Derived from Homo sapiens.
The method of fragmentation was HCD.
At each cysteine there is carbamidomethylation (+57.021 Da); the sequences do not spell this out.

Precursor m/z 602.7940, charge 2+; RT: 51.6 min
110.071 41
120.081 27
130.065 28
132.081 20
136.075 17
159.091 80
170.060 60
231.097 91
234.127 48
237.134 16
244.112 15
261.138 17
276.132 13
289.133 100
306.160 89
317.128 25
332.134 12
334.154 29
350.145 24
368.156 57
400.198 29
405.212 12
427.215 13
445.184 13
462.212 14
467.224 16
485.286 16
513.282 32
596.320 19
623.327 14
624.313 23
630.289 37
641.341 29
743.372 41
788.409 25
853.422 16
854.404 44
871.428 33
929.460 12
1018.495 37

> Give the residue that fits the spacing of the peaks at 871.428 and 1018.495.
Between the peaks lies a gap of 147.067, matching phenylalanine (F), for which the residue mass is 147.068.

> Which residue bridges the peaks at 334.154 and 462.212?
Gap: 128.058 | Match: glutamine (Q) | Residue mass: 128.059

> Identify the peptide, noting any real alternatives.
WFQLYVHPD, probability 0.99

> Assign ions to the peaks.
231.097 (y2); 306.160 (a2); 159.091 (W immonium); 368.156 (y3); 854.404 (y7-NH3); 110.071 (H immonium); 743.372 (y6); 630.289 (y5); 1018.495 (y8); 871.428 (y7); 513.282 (internal LYVH); 334.154 (b2); 400.198 (internal YVH); 120.081 (F immonium); 350.145 (y3-H2O); 136.075 (Y immonium); 467.224 (y4); 853.422 (y7-H2O); 237.134 (internal VH); 462.212 (b3); 276.132 (internal FQ); 427.215 (y7-H2O(2+)); 445.184 (b3-NH3); 405.212 (internal QLY)

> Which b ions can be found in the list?
b2 and b3.

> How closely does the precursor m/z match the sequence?
The calculated value is m/z 602.7929, and the resulting error is +1.8 ppm.

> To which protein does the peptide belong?
2-Hydroxyacid oxidase 2 (HAO2, Q9NYQ3), residues 126 to 134.